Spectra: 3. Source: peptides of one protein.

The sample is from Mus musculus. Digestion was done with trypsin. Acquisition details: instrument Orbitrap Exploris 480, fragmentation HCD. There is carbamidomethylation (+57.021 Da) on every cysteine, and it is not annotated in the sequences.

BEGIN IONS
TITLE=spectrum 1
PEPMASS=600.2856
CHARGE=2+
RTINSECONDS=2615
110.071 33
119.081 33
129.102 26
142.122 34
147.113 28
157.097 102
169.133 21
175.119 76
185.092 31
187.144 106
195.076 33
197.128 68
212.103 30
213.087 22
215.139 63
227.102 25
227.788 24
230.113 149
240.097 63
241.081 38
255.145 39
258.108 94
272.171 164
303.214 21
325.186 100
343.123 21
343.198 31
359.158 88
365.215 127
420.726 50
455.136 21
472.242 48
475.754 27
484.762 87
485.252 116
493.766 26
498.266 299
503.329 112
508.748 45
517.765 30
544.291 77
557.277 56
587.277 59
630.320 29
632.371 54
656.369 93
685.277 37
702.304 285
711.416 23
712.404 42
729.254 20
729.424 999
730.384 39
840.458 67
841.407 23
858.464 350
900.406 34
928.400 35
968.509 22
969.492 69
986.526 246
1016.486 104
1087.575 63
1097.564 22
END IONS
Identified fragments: 175.119 (y1 +R); 272.171 (y2 +P); 498.266 (y4 +PE); 841.407 (y7 +LDD); 587.277 (b5); 702.304 (b6 +D); 928.400 (b8 +PE); 255.145 (y2-NH3); 685.277 (b6-NH3); 900.406 (a8)
Sequences that fit:
#1 RSDLDDPEPR 0.99
Probable second peptide in the scan: LTQEPESIRK (2+), giving 147.113 (y1); 215.139 (b2); 303.214 (y2); 343.198 (b3); 472.242 (b4); 503.329 (y4); 632.371 (y5); 729.424 (y6); 858.464 (y7); 986.526 (y8); 1087.575 (y9)

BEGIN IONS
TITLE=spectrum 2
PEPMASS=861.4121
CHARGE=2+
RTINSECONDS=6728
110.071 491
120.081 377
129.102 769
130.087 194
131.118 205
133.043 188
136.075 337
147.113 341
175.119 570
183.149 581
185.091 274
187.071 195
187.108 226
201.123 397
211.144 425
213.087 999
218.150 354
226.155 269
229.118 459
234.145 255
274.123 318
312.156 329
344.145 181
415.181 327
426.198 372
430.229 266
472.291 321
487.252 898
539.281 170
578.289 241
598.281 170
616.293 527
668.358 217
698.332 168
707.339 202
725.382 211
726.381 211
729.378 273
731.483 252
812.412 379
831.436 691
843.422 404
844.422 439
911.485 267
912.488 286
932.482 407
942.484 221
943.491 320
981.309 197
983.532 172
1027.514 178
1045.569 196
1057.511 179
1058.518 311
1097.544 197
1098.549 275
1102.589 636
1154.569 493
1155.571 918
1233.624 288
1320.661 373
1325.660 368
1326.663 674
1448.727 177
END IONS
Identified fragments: 175.119 (y1 +R); 472.291 (y4 +LSP); 831.436 (y7 +PFD); 932.482 (y8 +T); 1045.569 (y9 +L); 1102.589 (y10 +G); 1233.624 (y11 +M); 1320.661 (y12 +S); 1448.727 (y13 +Q); 274.123 (b2 +IC); 120.081 (imm(F)); 133.043 (imm(C(cam)))
Sequences that fit:
#1 ICQSMGLTPFDLSPR 0.90

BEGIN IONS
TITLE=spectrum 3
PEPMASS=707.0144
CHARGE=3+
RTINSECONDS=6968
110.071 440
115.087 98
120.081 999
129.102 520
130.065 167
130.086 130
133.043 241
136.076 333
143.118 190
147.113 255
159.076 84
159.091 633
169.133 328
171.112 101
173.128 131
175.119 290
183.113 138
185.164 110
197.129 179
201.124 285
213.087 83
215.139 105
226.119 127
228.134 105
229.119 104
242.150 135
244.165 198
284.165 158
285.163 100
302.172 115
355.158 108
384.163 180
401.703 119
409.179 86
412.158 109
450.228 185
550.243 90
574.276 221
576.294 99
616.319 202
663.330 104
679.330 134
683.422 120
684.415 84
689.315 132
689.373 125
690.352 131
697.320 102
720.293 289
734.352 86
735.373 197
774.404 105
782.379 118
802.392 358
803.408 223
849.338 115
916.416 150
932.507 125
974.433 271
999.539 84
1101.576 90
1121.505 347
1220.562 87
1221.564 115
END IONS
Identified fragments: 175.119 (y1 +R); 574.276 (y5); 974.433 (y9); 1121.505 (y10 +F); 1220.562 (y11 +V); 229.119 (b2 +LD); 616.319 (b5 +HLH); 802.392 (b6 +W); 401.703 (b6^2+); 450.228 (b7^2+ +P); 201.124 (a2); 774.404 (a6); 110.071 (imm(H)); 120.081 (imm(F)); 159.091 (imm(W)); 1221.564 (y11 isotope)
Sequences that fit:
#1 LDHLHWPVFGDLDNMGPR 0.90

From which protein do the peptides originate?
Eukaryotic elongation factor 2 kinase (Eef2k, O08796).

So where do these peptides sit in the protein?
ICQSMGLTPFDLSPR (316-330), LDHLHWPVFGDLDNMGPR (406-423), RSDLDDPEPR (447-456).

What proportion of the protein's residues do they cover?
43 of its 724 residues (6%).